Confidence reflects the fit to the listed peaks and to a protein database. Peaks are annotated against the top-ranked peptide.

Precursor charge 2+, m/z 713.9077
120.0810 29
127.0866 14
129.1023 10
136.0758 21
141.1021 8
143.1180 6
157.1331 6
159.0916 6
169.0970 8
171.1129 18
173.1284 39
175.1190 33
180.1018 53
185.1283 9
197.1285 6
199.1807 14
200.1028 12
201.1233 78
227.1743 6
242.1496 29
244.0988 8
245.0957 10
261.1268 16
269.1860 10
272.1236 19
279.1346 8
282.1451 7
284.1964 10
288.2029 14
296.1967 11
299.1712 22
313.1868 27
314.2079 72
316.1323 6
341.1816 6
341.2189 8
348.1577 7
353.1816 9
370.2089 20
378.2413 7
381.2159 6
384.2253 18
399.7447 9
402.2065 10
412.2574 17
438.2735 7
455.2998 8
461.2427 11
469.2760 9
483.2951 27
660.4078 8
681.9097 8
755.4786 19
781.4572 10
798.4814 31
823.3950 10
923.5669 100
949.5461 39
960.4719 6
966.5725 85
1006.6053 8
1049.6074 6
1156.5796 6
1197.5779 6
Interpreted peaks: 966.57 -> y8; 201.12 -> b2; 314.21 -> b3; 173.13 -> a2; 949.55 -> y8-17; 175.12 -> y1; 798.48 -> y6; 288.20 -> y2; 461.24 -> b4; 296.20 -> b3-18; 781.46 -> y6-17; 399.74 -> y6^2+; 681.91 -> precursor-64^2+; 1049.61 -> y9-64; 316.13 -> int(M[Oxidation]PA)
Candidates, best first: {"SLLM[Oxidation]PAPLK[Carbamyl]ELR": "highly likely"}
Modifications: oxidation on M4 and carbamylation on K9 | Calculated mass: 1425.8014 Da | Error: -0.4 ppm | Share of listed intensity explained: 39% | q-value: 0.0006 | Protein's organism: Salpingoeca rosetta | Order not shown by the fragments: S1-L2, P5-A6, P7-E10

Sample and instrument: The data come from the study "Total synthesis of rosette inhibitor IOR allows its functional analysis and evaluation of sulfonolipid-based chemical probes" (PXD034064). Proteolytic enzyme: trypsin.